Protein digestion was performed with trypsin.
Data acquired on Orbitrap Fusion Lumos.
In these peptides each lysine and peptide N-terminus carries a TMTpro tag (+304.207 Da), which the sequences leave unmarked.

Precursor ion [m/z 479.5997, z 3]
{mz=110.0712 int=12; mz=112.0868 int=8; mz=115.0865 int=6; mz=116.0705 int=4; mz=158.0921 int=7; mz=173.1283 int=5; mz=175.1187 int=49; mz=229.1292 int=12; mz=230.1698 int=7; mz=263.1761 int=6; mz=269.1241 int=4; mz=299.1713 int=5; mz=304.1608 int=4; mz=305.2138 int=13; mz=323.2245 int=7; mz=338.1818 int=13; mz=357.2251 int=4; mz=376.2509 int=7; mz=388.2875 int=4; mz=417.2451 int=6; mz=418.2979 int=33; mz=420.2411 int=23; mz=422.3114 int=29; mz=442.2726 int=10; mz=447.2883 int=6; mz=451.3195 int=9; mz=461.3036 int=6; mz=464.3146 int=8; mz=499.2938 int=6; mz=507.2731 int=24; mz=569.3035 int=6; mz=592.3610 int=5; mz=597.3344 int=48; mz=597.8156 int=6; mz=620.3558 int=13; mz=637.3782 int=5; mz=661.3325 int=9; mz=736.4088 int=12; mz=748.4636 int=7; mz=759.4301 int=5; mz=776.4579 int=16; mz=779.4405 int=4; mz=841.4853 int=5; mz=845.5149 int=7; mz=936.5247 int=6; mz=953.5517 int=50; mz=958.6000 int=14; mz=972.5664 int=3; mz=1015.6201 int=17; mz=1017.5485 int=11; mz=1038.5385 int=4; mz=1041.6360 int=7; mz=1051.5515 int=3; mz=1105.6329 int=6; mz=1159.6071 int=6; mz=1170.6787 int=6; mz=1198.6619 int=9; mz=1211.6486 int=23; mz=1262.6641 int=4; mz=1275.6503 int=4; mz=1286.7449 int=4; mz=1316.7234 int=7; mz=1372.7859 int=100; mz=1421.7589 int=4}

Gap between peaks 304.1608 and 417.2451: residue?
The residue matching the gap of 113.0843 is leucine or isoleucine (L/I), residue mass 113.0841.

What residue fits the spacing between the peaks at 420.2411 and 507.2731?
Observed difference: 87.0320. Matching residue: serine (S). Residue mass: 87.0320.

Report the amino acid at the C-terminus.
R (arginine).

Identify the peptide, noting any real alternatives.
DSLRPM(ox)IER
Certainty: 0.99

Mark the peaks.
175.1187  y1 +R
304.1608  y2 +E
417.2451  y3 +I
661.3325  y5 +PM(ox)
1017.5485  y8 +SLR
420.2411  b1 +D
507.2731  b2 +S
620.3558  b3 +L
776.4579  b4 +R
1262.6641  b8
158.0921  y1-NH3
597.3344  y5-CH4SO
953.5517  y8-CH4SO
759.4301  b4-NH3
592.3610  a3
748.4636  a4
357.2251  int SLR
112.0868  R-NH3 immonium
305.2138  intact tag